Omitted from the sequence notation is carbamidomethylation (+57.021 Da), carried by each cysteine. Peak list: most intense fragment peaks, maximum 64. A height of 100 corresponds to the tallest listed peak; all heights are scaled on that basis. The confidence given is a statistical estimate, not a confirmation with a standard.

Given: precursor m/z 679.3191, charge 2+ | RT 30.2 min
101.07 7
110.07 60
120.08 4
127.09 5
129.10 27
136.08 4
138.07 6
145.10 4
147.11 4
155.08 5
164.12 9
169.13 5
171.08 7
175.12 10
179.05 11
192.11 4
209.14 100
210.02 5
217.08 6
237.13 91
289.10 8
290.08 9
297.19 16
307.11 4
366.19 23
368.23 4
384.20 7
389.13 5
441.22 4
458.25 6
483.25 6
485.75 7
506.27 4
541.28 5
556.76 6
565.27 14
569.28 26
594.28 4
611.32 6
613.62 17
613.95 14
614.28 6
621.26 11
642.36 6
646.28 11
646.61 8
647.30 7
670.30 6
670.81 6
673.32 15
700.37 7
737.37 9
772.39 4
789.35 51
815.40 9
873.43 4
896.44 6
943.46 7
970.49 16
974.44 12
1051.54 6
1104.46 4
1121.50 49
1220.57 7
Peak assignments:
101.07	Q immonium
110.07	H immonium
120.08	F immonium
179.05	y_1
209.14	a_2
237.13	b_2
289.10	y_2-H2O
290.08	y_2-NH3
297.19	int(PAK)
307.11	y_2
366.19	b_3-H2O
368.23	int(PAKA)
384.20	b_3
441.22	b_4
483.25	int(PAKAD)
569.28	b_5
611.32	int(PAKADQ)
621.26	y_5
670.81	prec-NH3²⁺
737.37	b_7
789.35	y_7
974.44	y_9
1051.54	b_10
1104.46	y_10-NH3
1121.50	y_10
1220.57	y_11
Ranked matches:
- HVFGQPAKADQC	very strong, 99%
Modified residues: only the fixed ones
Chemical formula: C58H88N18O18S
Theoretical neutral mass: 1356.6245 Da
Error: -0.6 ppm
Intensity explained: 65%
Cleavages seen: 8 of 11
From protein: Coronin-1A (CORO1A, P31146)
Taxon: Homo sapiens

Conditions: Species sampled: Homo sapiens. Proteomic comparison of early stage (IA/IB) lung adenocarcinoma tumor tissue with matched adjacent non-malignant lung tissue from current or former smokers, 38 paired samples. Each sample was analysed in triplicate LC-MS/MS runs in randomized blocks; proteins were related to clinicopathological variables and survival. The sample: material: lung tissue; clinical group: adjacent non-malignant lung tissue; method: nanoLC-MS/MS, Q Exactive Plus, data-dependent, label-free. These are HCD spectra.